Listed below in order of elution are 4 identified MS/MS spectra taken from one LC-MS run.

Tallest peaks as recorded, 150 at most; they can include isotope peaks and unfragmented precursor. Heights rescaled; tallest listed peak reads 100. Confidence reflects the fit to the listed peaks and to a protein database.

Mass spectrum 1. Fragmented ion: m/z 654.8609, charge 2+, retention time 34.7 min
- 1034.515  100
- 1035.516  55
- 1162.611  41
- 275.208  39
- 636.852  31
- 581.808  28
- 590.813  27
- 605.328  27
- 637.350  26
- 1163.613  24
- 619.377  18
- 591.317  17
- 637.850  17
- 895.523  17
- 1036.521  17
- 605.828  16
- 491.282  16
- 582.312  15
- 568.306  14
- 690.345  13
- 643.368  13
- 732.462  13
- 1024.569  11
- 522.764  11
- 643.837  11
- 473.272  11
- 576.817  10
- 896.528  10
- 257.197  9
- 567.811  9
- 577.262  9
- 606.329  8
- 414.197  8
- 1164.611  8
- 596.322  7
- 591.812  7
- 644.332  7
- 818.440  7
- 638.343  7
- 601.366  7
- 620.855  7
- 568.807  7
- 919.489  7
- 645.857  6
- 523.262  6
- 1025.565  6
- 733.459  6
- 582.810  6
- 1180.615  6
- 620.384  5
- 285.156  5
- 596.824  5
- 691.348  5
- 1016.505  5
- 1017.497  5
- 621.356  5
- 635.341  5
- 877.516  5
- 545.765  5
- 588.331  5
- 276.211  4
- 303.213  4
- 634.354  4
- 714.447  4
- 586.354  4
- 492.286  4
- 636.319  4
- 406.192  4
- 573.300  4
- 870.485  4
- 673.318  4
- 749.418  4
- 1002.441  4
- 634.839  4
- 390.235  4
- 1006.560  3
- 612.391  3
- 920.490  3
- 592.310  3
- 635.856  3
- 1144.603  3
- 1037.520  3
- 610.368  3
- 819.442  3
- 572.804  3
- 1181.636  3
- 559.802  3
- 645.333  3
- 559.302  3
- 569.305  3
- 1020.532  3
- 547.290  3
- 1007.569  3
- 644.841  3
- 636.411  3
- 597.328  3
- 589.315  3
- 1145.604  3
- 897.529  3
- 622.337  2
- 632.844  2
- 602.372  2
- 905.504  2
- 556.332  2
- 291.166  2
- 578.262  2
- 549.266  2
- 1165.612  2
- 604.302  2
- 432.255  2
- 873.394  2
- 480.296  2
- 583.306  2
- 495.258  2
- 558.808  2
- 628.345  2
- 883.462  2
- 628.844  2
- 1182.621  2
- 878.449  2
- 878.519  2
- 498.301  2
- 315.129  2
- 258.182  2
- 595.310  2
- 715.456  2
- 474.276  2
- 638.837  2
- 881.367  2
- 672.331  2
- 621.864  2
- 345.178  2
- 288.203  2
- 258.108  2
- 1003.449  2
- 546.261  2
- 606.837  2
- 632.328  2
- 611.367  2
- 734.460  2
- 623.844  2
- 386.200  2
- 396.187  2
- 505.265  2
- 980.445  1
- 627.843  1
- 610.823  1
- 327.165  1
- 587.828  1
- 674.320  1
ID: VGQEYIKTDKK, 0.99
Precursor error: -1.0 ppm
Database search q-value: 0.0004
Precursor neutral mass: 1307.707 Da
Ion assignments: y2-H2O (257.197), QE internal (258.108), y2-NH3 (258.182), y2 (275.208), y2 iso1 (276.211), b3 (285.156), GQE internal (315.129), KTD-H2O internal (327.165), KTD internal (345.178), a4 (386.200), y3 (390.235), b4-H2O (396.187), b4 (414.197), y4-H2O (473.272), y4-H2O iso1 (474.276), y4 (491.282), y4 iso1 (492.286), a5 (549.266), y9-H2O++ (567.811), y9-NH3++ (568.306), y9-NH3++ iso1 (568.807), y9-NH3++ iso2 (569.305), b10-H2O++ (572.804), b10-NH3++ (573.300), y9++ (576.817), b5 (577.262), b5 iso1 (578.262), b10++ (581.808), b10++ iso1 (582.312), b10++ iso2 (582.810), y10-H2O++ (596.322), y10-H2O++ iso1 (596.824), y10-H2O++ iso2 (597.328), y5-H2O (601.366), y5-H2O iso1 (602.372), y10++ (605.328), y10++ iso1 (605.828), y10++ iso2 (606.329), y5 (619.377), y5 iso1 (620.384), parent-H2O++ (645.857), b6-H2O (672.331), b6-NH3 (673.318), b6-NH3 iso1 (674.320), b6 (690.345), b6 iso1 (691.348), y6-H2O (714.447), y6-H2O iso1 (715.456), y6 (732.462), y6 iso1 (733.459), y6 iso2 (734.460), b7 (818.440), b7 iso1 (819.442), y7-H2O (877.516), y7-H2O iso1 (878.519), y7 (895.523), y7 iso1 (896.528), y7 iso2 (897.529), b8 (919.489), b8 iso1 (920.490), y8-H2O (1006.560), y8-H2O iso1 (1007.569), b9-H2O (1016.505), y8 (1024.569), y8 iso1 (1025.565), b9 (1034.515), b9 iso1 (1035.516), b9 iso2 (1036.521), b9 iso3 (1037.520), b10-H2O (1144.603), b10-H2O iso1 (1145.604), b10 (1162.611), b10 iso1 (1163.613), b10 iso2 (1164.611), b10 iso3 (1165.612)

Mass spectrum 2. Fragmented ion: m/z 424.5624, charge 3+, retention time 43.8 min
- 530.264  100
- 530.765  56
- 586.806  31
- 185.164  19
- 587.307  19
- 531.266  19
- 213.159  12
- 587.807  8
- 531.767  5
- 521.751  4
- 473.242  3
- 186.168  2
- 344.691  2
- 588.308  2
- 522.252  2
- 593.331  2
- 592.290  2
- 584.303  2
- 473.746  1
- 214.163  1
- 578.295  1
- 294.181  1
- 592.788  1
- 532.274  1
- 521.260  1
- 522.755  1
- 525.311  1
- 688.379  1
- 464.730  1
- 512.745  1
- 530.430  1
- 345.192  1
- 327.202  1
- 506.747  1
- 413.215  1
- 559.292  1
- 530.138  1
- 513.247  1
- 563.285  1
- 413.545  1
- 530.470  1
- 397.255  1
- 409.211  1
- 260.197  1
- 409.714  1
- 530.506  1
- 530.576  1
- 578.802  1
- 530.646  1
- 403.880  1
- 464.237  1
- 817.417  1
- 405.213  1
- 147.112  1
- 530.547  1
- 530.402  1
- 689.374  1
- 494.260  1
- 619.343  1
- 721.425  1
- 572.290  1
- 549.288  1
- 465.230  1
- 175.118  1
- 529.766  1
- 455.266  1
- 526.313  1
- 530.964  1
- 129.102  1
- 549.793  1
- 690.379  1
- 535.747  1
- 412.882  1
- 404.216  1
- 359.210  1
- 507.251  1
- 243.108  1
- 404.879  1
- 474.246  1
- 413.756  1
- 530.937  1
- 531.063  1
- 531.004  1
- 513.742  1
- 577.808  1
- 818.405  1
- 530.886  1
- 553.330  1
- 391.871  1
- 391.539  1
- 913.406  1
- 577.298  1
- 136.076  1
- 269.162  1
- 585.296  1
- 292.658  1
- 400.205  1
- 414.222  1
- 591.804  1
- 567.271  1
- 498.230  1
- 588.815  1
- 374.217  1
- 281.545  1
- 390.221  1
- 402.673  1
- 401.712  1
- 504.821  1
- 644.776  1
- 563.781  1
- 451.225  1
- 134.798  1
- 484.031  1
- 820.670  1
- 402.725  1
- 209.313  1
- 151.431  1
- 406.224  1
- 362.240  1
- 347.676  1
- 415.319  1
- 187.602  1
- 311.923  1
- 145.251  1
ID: VLNQEYQHLK, 0.90
Precursor error: -1.3 ppm
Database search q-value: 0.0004
Precursor neutral mass: 1270.665 Da
Ion assignments: y1-H2O (129.102), imm Y (136.076), y1 (147.112), a2 (185.164), a2 iso1 (186.168), b2 (213.159), b2 iso1 (214.163), NQ internal (243.108), y2 (260.197), b3 (327.202), y5++ (344.691), y5++ iso1 (345.192), y9+++ (391.539), y9+++ iso1 (391.871), y3 (397.255), y6-H2O++ (400.205), y6++ (409.211), y6++ iso1 (409.714), y7-H2O++ (464.237), y7-NH3++ (464.730), y7-NH3++ iso1 (465.230), y7++ (473.242), y7++ iso1 (473.746), y7++ iso2 (474.246), b8-NH3++ (498.230), b8++ (506.747), b8++ iso1 (507.251), y8-H2O++ (521.260), y8-NH3++ (521.751), y8-NH3++ iso1 (522.252), y8-NH3++ iso2 (522.755), y4 (525.311), y4 iso1 (526.313), y8++ (530.264), b9++ (563.285), b5-NH3 (567.271), y9-NH3++ (578.295), y9-NH3++ iso1 (578.802), b5 (584.303), y9++ (586.806), y9++ iso1 (587.307), y9++ iso2 (587.807), y9++ iso3 (588.308), y5 (688.379), y6 (817.417)

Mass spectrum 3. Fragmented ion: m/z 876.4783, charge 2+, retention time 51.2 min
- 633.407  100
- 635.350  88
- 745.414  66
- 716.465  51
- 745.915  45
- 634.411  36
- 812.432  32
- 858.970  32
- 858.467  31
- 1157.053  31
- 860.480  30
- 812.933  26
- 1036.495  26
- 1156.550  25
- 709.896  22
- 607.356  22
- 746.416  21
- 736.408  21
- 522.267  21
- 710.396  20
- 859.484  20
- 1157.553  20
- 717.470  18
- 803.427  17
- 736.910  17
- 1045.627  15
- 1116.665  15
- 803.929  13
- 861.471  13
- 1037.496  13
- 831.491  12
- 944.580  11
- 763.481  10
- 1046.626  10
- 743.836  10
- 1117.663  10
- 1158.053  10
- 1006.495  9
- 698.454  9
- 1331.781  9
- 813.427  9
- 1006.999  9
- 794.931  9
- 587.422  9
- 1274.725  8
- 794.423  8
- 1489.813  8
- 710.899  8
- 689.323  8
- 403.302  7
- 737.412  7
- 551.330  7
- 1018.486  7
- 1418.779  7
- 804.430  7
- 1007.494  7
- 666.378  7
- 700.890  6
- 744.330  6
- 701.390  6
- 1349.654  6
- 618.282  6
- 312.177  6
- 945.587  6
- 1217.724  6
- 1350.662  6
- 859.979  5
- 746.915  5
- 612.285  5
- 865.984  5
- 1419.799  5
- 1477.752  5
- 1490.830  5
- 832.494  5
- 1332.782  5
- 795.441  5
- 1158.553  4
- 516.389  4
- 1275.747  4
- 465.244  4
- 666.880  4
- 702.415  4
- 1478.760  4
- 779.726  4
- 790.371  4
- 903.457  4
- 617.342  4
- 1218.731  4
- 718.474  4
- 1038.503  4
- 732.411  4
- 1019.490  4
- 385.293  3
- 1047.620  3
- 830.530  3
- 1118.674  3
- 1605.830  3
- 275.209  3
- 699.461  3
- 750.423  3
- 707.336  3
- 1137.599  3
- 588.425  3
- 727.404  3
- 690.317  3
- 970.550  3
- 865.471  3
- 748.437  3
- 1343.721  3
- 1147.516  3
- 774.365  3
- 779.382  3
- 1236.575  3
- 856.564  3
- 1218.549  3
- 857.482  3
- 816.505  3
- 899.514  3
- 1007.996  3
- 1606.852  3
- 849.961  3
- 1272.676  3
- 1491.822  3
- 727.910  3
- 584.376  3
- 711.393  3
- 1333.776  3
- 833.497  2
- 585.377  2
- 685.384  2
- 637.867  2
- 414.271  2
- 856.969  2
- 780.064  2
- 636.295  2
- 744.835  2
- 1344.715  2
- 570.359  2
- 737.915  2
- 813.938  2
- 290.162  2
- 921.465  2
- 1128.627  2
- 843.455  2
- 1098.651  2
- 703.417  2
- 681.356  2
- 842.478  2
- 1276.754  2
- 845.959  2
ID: YVASGGTATLDEAIKKK, 0.99
Precursor error: -2.5 ppm
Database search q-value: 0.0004
Precursor neutral mass: 1750.942 Da
Ion assignments: y2 (275.209), y3-H2O (385.293), y3 (403.302), y4 (516.389), y5 (587.422), y5 iso1 (588.425), b7-H2O (618.282), b7 (636.295), y12++ (637.867), y13++ (666.378), y13++ iso1 (666.880), b8-H2O (689.323), y6-H2O (698.454), y6-H2O iso1 (699.461), y14-H2O++ (700.890), y14-H2O++ iso1 (701.390), b8 (707.336), y14++ (709.896), y14++ iso1 (710.396), y14++ iso2 (710.899), y6 (716.465), y6 iso1 (717.470), y6 iso2 (718.474), y15-H2O++ (736.408), y15-H2O++ iso1 (736.910), y15-H2O++ iso2 (737.412), y15-H2O++ iso3 (737.915), y15++ (745.414), y15++ iso1 (745.915), y15++ iso2 (746.416), y15++ iso3 (746.915), b9-H2O (790.371), b16-H2O++ (794.423), b16-H2O++ iso1 (794.931), b16++ (803.427), b16++ iso1 (803.929), b16++ iso2 (804.430), y7 (831.491), y7 iso1 (832.494), y7 iso2 (833.497), b10-H2O (903.457), b10 (921.465), y8 (944.580), y8 iso1 (945.587), b11-H2O (1018.486), b11-H2O iso1 (1019.490), b11 (1036.495), b11 iso1 (1037.496), b11 iso2 (1038.503), y9 (1045.627), y9 iso1 (1046.626), y10-H2O (1098.651), y10 (1116.665), y10 iso1 (1117.663), y10 iso2 (1118.674), b12-H2O (1147.516), y11 (1217.724), b13-H2O (1218.549), y11 iso1 (1218.731), b13 (1236.575), y12 (1274.725), b14 (1349.654), b14 iso1 (1350.662), y14 (1418.779), b15 (1477.752), b15 iso1 (1478.760), y15 (1489.813), b16 (1605.830)

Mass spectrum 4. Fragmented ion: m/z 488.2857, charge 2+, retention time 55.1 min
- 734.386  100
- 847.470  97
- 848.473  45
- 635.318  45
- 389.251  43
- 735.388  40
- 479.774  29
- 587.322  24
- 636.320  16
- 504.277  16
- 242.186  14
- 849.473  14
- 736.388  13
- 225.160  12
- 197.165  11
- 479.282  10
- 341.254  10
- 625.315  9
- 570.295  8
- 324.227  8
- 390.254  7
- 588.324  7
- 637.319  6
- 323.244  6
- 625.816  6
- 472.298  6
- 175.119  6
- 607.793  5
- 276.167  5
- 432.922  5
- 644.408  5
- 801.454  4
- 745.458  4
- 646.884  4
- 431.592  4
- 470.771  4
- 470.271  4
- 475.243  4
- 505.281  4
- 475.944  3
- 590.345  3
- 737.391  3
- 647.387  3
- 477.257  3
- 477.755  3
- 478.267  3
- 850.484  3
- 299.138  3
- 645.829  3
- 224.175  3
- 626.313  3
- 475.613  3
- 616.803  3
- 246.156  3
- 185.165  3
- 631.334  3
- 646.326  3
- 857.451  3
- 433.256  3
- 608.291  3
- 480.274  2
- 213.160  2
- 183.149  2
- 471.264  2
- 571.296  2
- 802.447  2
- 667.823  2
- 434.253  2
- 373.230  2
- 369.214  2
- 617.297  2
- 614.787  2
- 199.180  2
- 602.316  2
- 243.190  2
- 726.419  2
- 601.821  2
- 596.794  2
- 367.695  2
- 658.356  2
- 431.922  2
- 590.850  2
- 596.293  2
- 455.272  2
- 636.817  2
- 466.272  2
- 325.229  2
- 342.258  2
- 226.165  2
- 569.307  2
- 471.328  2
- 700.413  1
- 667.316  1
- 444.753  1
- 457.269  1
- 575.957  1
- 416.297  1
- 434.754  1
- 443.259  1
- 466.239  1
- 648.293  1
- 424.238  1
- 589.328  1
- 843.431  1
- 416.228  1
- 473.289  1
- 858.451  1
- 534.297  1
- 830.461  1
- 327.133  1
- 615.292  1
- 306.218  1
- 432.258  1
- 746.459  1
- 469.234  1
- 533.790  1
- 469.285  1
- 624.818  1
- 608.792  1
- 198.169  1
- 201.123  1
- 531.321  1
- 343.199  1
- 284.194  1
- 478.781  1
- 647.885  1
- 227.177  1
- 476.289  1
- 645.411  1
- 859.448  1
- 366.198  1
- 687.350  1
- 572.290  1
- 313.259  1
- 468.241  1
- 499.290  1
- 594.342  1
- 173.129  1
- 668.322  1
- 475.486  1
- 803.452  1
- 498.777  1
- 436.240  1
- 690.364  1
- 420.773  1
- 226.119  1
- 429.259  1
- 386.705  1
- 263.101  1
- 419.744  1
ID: KLVMDLTR, 0.99
Precursor error: -1.5 ppm
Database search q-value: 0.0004
Precursor neutral mass: 974.557 Da
Ion assignments: y1 (175.119), LV-CO internal (185.165), LV internal (213.160), b2-H2O (224.175), b2-NH3 (225.160), b2-NH3 iso1 (226.165), b2 (242.186), b2 iso1 (243.190), y2 (276.167), a3 (313.259), b3-H2O (323.244), b3-NH3 (324.227), b3-NH3 iso1 (325.229), b3 (341.254), b3 iso1 (342.258), y6++ (367.695), y3 (389.251), y3 iso1 (390.254), y7++ (424.238), b4-NH3 (455.272), b4 (472.298), parent-H2O++ (479.282), parent-NH3++ (479.774), parent-NH3++ iso1 (480.274), y4 (504.277), y4 iso1 (505.281), b5-H2O (569.307), b5-NH3 (570.295), b5-NH3 iso1 (571.296), b5 (587.322), b5 iso1 (588.324), b5 iso2 (589.328), y5 (635.318), y5 iso1 (636.320), y5 iso2 (637.319), y6 (734.386), y6 iso1 (735.388), y6 iso2 (736.388), y6 iso3 (737.391), b7 (801.454), y7 (847.470), y7 iso1 (848.473), y7 iso2 (849.473), y7 iso3 (850.484)

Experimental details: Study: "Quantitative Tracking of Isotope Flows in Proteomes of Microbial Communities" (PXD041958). Sample details: organism: acid mine drainage microbial community; material: biofilm; time: time point 0; setting: laboratory bioreactor, 40 °C, aerobic. The peptides come from proteins digested with trypsin. Which instrument and fragmentation? LTQ Orbitrap Velos and CID.